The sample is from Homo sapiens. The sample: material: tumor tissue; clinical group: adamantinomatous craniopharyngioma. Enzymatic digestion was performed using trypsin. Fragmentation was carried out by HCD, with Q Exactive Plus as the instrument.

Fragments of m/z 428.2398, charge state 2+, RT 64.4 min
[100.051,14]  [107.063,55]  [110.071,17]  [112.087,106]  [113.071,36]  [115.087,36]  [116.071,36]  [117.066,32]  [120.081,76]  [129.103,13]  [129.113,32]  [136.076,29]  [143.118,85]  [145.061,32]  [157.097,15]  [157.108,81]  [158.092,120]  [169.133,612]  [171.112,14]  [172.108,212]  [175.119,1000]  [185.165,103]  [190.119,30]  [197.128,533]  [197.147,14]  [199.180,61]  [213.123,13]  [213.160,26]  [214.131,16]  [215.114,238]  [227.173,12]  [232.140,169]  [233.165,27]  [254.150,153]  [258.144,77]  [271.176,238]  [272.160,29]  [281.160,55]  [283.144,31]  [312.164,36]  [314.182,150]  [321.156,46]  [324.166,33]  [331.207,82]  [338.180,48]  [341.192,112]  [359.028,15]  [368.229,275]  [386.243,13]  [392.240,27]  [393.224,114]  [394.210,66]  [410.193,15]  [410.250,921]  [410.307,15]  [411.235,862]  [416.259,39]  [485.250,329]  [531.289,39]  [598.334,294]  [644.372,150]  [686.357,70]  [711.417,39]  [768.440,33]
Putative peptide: SGLIFYR
Confidence: 99%
Modifications: none
Monoisotopic mass: 854.4650 Da
Share of listed intensity explained: 29%
Backbone bonds with an ion: 6 of 6
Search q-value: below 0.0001
Protein match: Serine hydroxymethyltransferase, mitochondrial (SHMT2, P34897)
Measured neutral mass: 854.465 Da
Residues whose order the peaks leave open: none
Matched peaks:
175.12	y1
338.18	y2
485.25	y3
598.33	y4
711.42	y5
768.44	y6
145.06	b2
258.14	b3
157.11	y1-H2O
158.09	y1-NH3
321.16	y2-NH3
117.07	a2
112.09	imm(R-NH3)
120.08	imm(F)
129.11	imm(R)
136.08	imm(Y)